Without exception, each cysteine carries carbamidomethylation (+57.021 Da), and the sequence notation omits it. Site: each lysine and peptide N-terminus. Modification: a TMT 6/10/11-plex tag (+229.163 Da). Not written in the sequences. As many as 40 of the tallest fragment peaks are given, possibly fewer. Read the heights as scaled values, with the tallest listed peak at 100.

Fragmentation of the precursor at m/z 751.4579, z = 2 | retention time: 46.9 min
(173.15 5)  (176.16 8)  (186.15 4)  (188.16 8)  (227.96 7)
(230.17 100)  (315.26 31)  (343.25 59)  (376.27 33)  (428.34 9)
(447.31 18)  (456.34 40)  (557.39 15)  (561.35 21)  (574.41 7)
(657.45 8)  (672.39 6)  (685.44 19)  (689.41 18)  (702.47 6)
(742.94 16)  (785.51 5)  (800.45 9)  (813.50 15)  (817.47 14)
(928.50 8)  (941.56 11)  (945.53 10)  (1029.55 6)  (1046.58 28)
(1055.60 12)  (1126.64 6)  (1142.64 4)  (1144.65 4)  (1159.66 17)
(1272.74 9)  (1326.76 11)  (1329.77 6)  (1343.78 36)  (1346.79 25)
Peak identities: 230.17: tag ion, 343.25: b1, 456.34: b2, 376.27: y1, 315.26: a1, 1046.58: y7, 561.35: y3, 685.44: b4, 447.31: y2, 689.41: y4, 1159.66: y8, 742.94: prec-NH3++, 557.39: b3, 813.50: b5, 817.47: y5, 1055.60: b7, 941.56: b6, 945.53: y6, 800.45: y5-NH3, 428.34: a2, 928.50: y6-NH3, 657.45: a4, 1126.64: b8, 1029.55: y7-NH3, 672.39: y4-NH3, 785.51: a5, 1142.64: y8-NH3
Interpretation: LITQQQNAK
Certainty: 0.99
Runners-up: none in contention
Mods: only the fixed ones; Formula: C60[13C]8H118N16[15N]2O19; Precursor error: -1.1 ppm; Protein: Titin (sls, Q9I7U4); Organism: Drosophila melanogaster; Neutral mass: 1500.901 Da

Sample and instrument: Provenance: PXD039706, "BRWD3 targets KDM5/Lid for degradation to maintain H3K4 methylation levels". The sample material stems from Drosophila melanogaster. Recorded for this sample: material: embryos; time: 18-24 h after egg laying; extract: anti-HA immunoprecipitation; mixed conditions: BRWD3-HA IP and Oregon-R control IP, 3 replicates each. Protein digestion was performed with trypsin. Mass spectrometer Orbitrap Fusion, fragmentation HCD.